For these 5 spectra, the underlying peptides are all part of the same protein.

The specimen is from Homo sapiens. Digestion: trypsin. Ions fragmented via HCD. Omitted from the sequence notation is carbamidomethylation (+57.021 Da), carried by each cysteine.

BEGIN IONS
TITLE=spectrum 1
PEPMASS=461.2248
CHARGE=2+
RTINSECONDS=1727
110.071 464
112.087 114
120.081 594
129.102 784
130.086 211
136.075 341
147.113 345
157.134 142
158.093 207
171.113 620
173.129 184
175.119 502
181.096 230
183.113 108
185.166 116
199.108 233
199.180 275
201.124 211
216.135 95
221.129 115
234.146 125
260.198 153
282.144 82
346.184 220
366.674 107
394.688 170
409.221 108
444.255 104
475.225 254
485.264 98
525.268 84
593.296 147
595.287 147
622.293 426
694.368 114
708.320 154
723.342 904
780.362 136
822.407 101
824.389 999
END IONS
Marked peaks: 175.119 -> y1+; 346.184 -> y3+; 475.225 -> y4+; 622.293 -> y5+; 723.342 -> y6+; 824.389 -> y7+; 199.108 -> b2+; 158.093 -> y1-NH3+; 181.096 -> b2-H2O+; 282.144 -> b3-H2O+; 171.113 -> a2+; 112.087 -> Imm-R-NH3; 120.081 -> Imm-F
Sequence: PTTFENGR
Estimated confidence: 99%

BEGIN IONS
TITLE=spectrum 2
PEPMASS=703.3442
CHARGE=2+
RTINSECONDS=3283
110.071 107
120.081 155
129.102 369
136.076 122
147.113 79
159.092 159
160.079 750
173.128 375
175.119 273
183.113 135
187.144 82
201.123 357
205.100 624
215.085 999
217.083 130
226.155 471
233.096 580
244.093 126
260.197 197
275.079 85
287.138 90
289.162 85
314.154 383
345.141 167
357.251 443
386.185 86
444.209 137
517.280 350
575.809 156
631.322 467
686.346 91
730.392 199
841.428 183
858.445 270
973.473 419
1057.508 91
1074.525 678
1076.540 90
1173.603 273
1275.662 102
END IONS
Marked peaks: 260.197 -> y2+; 357.251 -> y3+; 517.280 -> y4+; 631.322 -> y5+; 730.392 -> y6+; 858.445 -> y7+; 973.473 -> y8+; 1074.525 -> y9+; 1173.603 -> y10+; 233.096 -> b2+; 841.428 -> y7-NH3+; 1057.508 -> y9-NH3+; 215.085 -> b2-H2O+; 314.154 -> b3-H2O+; 205.100 -> a2+; 173.128 -> int TV-CO; 183.113 -> int TV-H2O; 201.123 -> int TV; 217.083 -> int TD; 226.155 -> int PK; 244.093 -> int DQ; 275.079 -> int NC; 345.141 -> int TDQ; 386.185 -> int CPK; 444.209 -> int VTDQ
Sequence: MTVTDQVNCPKL
Estimated confidence: 99%

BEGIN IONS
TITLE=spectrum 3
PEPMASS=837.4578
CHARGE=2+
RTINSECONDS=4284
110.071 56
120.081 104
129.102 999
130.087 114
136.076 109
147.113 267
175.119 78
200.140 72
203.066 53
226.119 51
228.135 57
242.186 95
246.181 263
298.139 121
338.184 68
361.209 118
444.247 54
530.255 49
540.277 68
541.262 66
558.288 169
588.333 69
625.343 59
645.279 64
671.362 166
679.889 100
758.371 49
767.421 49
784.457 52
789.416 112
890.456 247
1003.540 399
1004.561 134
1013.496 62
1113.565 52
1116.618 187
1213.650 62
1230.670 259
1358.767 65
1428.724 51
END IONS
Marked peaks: 147.113 -> y1+; 246.181 -> y2+; 361.209 -> y3+; 588.333 -> y5+; 789.416 -> y7+; 890.456 -> y8+; 1003.540 -> y9+; 1116.618 -> y10+; 1230.670 -> y11+; 1358.767 -> y12+; 679.889 -> y12++; 203.066 -> b2+; 444.247 -> b4+; 558.288 -> b5+; 671.362 -> b6+; 784.457 -> b7+; 1428.724 -> b13+; 129.102 -> y1-H2O+; 130.087 -> y1-NH3+; 1213.650 -> y11-NH3+; 298.139 -> b3-H2O+; 540.277 -> b5-H2O+; 541.262 -> b5-NH3+; 767.421 -> b7-NH3+; 200.140 -> int NI-CO; 228.135 -> int NI; 242.186 -> int LK
Sequence: DSLKNILTSNNIDVK
Estimated confidence: 99%

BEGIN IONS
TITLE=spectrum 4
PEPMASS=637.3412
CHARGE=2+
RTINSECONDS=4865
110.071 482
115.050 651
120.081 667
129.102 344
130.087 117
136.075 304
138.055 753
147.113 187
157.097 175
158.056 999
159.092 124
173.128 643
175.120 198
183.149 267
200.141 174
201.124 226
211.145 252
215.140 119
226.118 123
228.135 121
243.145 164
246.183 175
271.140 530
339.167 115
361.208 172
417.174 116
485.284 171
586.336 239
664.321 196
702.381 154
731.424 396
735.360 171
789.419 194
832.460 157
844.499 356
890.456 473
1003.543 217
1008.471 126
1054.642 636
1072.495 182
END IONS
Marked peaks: 147.113 -> y1+; 246.183 -> y2+; 361.208 -> y3+; 702.381 -> y6+; 789.419 -> y7+; 890.456 -> y8+; 1003.543 -> y9+; 158.056 -> b1+; 271.140 -> b2+; 129.102 -> y1-H2O+; 130.087 -> y1-NH3+; 243.145 -> a2+; 417.174 -> int TSNN
Sequence: [+43.0058]-NILTSNNIDVK
Estimated confidence: 90%

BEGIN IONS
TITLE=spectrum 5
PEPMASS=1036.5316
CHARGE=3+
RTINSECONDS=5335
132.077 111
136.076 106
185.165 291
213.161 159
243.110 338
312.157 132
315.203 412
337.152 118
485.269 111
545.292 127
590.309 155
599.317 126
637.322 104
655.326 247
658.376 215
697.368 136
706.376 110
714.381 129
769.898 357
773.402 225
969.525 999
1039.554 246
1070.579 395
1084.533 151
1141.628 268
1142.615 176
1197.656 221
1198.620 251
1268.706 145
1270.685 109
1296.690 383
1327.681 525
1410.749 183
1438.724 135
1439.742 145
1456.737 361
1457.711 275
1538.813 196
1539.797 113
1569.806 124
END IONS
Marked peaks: 315.203 -> y3+; 545.292 -> y5+; 658.376 -> y6+; 773.402 -> y7+; 969.525 -> y9+; 485.269 -> y9++; 1070.579 -> y10+; 1141.628 -> y11+; 1327.681 -> y13+; 1456.737 -> y14+; 1569.806 -> y15+; 213.161 -> b2+; 1039.554 -> b9+; 599.317 -> b11++; 1296.690 -> b12+; 1410.749 -> b13+; 1538.813 -> b14+; 769.898 -> b14++; 655.326 -> y13-H2O++; 1438.724 -> y14-H2O+; 590.309 -> b11-H2O++; 697.368 -> b13-NH3++; 185.165 -> a2+; 1268.706 -> a12+; 243.110 -> int NQ; 312.157 -> int PVN[+0.9840]
Sequence: VLNQELRADGTVNQIEGEATPVN[+0.9840]LTEPAK
Estimated confidence: 98%

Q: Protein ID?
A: Apolipoprotein D (APOD, P05090).

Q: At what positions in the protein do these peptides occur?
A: PTTFENGR (53-60), VLNQELRADGTVNQIEGEATPVNLTEPAK (76-104), DSLKNILTSNNIDVK (161-175), NILTSNNIDVK (165-175), MTVTDQVNCPKL (177-188).

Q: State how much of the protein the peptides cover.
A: 64 of the 189 residues, or 34%.